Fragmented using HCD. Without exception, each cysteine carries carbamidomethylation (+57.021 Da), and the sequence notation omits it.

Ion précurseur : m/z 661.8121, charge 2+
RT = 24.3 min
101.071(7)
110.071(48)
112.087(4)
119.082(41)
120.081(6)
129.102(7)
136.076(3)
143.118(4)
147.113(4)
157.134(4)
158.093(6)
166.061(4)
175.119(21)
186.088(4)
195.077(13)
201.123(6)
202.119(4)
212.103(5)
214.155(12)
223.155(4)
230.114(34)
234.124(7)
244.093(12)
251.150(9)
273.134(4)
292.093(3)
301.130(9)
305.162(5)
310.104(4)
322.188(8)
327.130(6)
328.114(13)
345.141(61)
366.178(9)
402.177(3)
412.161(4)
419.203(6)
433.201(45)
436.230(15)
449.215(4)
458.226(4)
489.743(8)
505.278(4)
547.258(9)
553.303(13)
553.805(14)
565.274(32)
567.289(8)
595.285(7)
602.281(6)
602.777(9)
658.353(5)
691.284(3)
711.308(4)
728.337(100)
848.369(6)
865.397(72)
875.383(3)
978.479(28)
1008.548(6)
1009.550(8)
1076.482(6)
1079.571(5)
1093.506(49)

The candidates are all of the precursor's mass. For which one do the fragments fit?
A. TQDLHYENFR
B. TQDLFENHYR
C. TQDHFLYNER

Answer: A
Matches among the b and y ions: 15 for A, 11 for B and 7 for C.

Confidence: 99%
Assignments: 175.119 y1, 322.188 y2, 436.230 y3, 565.274 y4, 728.337 y5, 865.397 y6, 433.201 y6++, 978.479 y7, 489.743 y7++, 1093.506 y8, 547.258 y8++, 230.114 b2, 345.141 b3, 458.226 b4, 595.285 b5, 158.093 y1-NH3, 305.162 y2-NH3, 419.203 y3-NH3, 711.308 y5-NH3, 848.369 y6-NH3, 1076.482 y8-NH3, 602.281 y9-H2O++, 602.777 y9-NH3++, 212.103 b2-H2O, 327.130 b3-H2O, 328.114 b3-NH3, 202.119 a2, 567.289 a5, 223.155 internal-LH-CO, 244.093 internal-QD, 251.150 internal-LH, 273.134 internal-HY-CO, 301.130 internal-HY, 366.178 internal-DLH, 101.071 immonium Q, 110.071 immonium H, 112.087 immonium R-NH3, 120.081 immonium F, 136.076 immonium Y